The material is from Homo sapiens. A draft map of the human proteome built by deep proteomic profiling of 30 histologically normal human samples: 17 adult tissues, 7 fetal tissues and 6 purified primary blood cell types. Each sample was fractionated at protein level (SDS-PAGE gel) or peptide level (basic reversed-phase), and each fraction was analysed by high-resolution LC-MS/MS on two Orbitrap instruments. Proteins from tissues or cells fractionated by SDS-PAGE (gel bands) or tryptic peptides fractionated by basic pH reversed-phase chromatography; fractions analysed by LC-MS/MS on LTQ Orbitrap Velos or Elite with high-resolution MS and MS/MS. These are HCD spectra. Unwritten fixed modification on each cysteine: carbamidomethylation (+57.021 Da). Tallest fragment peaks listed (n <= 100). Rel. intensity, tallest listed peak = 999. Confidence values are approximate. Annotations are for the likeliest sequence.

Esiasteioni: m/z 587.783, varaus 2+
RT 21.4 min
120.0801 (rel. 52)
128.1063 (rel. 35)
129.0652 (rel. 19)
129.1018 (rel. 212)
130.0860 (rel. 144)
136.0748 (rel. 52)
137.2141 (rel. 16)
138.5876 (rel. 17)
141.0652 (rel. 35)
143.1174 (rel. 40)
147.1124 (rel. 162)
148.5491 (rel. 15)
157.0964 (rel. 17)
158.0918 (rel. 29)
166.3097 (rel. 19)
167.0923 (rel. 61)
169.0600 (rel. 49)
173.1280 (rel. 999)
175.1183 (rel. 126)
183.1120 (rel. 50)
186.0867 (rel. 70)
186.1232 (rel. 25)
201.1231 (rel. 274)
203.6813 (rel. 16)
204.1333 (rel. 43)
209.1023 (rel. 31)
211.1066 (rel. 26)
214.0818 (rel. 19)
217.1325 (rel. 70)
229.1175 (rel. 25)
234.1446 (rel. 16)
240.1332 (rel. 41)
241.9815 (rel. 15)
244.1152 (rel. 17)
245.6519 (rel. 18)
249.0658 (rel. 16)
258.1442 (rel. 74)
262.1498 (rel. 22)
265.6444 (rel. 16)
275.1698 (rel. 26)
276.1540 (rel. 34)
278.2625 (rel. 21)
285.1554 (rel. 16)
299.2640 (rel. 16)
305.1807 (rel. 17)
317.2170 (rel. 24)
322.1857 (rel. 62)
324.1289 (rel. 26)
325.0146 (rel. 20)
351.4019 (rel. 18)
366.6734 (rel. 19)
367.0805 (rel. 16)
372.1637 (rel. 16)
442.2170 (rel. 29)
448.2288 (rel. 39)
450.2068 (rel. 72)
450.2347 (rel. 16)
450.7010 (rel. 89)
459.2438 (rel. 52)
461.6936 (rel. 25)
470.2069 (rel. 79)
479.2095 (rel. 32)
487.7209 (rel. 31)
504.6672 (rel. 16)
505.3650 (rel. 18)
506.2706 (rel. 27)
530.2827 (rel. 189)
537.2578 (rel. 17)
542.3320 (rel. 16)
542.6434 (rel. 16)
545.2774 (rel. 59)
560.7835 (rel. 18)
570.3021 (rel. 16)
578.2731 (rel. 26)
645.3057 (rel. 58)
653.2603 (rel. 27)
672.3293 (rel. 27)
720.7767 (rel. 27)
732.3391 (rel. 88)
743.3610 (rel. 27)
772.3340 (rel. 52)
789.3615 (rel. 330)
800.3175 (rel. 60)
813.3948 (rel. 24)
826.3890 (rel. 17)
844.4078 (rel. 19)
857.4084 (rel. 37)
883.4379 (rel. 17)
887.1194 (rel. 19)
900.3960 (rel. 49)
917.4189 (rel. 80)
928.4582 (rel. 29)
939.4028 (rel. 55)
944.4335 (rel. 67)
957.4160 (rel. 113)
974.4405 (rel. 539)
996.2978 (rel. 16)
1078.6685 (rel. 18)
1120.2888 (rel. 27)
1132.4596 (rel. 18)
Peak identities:
- 175.1183: y1
- 322.1857: y2
- 459.2438: y3
- 530.2827: y4
- 645.3057: y5
- 732.3391: y6
- 366.6734: y6++
- 789.3615: y7
- 917.4189: y8
- 974.4405: y9
- 487.7209: y9++
- 537.2578: y10++
- 201.1231: b2
- 258.1442: b3
- 158.0918: y1-NH3
- 442.2170: y3-NH3
- 772.3340: y7-NH3
- 900.3960: y8-NH3
- 450.2068: y8-H2O++
- 450.7010: y8-NH3++
- 957.4160: y9-NH3
- 479.2095: y9-NH3++
- 183.1120: b2-H2O
- 240.1332: b3-H2O
- 173.1280: a2
- 129.1018: VG-CO internal
- 157.0964: VG internal
- 186.0867: GQ internal
- 209.1023: AH internal
- 285.1554: VGQ internal
- 324.1289: DAH internal
- 120.0801: F immonium
Peptide call: TVGQGSDAHFR, 0.99
Molecular formula: C49H75N17O17
Share of listed intensity explained: 65%
Bond coverage: 10 of 10
From protein: Titin (TTN, Q8WZ42)
Protein positions: 2088-2098
Residues the ladder does not order: none